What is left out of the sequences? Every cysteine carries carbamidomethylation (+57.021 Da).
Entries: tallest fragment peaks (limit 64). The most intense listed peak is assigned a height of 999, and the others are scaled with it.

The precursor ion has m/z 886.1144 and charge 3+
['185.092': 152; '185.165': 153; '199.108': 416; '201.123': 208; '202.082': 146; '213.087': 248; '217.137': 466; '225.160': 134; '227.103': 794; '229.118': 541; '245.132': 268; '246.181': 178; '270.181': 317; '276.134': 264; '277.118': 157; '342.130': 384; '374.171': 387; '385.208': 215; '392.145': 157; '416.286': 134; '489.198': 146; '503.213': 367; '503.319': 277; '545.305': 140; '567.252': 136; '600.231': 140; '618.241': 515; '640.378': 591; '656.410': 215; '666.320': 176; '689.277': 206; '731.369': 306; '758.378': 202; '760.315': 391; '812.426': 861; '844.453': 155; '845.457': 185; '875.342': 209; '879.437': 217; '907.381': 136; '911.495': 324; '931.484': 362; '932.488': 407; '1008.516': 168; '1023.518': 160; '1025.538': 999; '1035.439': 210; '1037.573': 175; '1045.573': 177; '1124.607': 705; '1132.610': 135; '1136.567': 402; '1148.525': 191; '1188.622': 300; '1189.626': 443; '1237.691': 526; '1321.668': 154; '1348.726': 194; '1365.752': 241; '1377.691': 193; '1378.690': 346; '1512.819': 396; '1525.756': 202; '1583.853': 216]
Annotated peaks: {"y2": 246.181, "b3": 270.181, "internal DPE": 342.130, "internal PEF": 374.171, "b4": 385.208, "internal FED": 392.145, "y4": 416.286, "internal DPEF": 489.198, "internal PEFE": 503.213, "y5": 503.319, "internal PEFED": 618.241, "y6": 640.378, "internal PEFEDA": 689.277, "b7": 758.378, "y8": 812.426, "y9": 911.495, "y10-NH3": 1008.516, "y19++": 1023.518, "y10": 1025.538, "y11": 1124.607, "y21++": 1136.567, "y12": 1237.691, "y13-NH3": 1348.726, "y13": 1365.752, "y14": 1512.819, "y15": 1583.853}
Suggested sequence: GVIDPEFEDAAFQLVNVGDHSGLVK [almost certain]
Mods: none; Elemental formula: C119H182N30O39; Monoisotopic mass: 2655.3180 Da; Mass error: +1.3 ppm; Intensity explained: 49%; Cleavages seen: 16 of 24; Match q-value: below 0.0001; Species: Aliivibrio salmonicida; Measured neutral mass: 2655.321 Da; Order taken from the database: G1-I3, P5-E6, E8-A10, G18-D19, G22-L23, V24-K25

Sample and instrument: Sample species: Aliivibrio salmonicida LFI1238. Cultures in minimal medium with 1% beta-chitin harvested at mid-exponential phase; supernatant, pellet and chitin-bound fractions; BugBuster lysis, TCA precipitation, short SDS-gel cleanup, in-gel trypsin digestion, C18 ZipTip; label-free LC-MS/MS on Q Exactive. Conditions of this sample: strain: LFI1238; medium: minimal medium with 1% beta-chitin as sole carbon source; time: mid-exponential phase. Proteolytic enzyme: trypsin. Tandem mass spectra were obtained on Q Exactive by means of HCD fragmentation.